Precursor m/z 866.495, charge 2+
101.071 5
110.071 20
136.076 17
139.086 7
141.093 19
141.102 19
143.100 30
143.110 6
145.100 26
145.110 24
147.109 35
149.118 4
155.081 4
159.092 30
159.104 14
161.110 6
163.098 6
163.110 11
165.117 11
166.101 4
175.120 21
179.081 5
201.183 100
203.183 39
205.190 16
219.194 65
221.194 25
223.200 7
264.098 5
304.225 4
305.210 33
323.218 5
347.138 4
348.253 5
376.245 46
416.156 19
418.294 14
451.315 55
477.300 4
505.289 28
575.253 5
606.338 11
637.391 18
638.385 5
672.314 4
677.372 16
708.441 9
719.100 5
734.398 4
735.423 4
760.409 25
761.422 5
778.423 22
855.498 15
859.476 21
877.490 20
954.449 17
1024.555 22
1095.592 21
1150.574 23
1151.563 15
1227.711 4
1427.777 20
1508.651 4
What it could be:
1. (itraq8)-AETATVFAWK(itraq8): 0.99
Elemental formula: C67[13C]14H126N18[15N]2O21 | Cleavages seen: 9 of 9 | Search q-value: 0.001
Annotation: {"451.315": "y1", "376.245": "b1", "305.210": "intact tag", "159.092": "imm W", "505.289": "b2", "760.409": "b5-H2O", "778.423": "b5", "1024.555": "b7", "859.476": "b6-H2O", "1095.592": "b8", "877.490": "b6", "637.391": "y2", "677.372": "b4", "855.498": "y4", "606.338": "b3", "708.441": "y3", "348.253": "a1", "477.300": "a2", "1227.711": "y8"}

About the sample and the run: The sample material stems from Prorocentrum donghaiense. The sample: material: cells; medium: K medium in filtered seawater (30 psu); itraq mix: 19, 22, 25 and 28 °C, two biological replicates each. Proteolysis: trypsin. The instrument in this experiment was Q Exactive; ions were fragmented by HCD.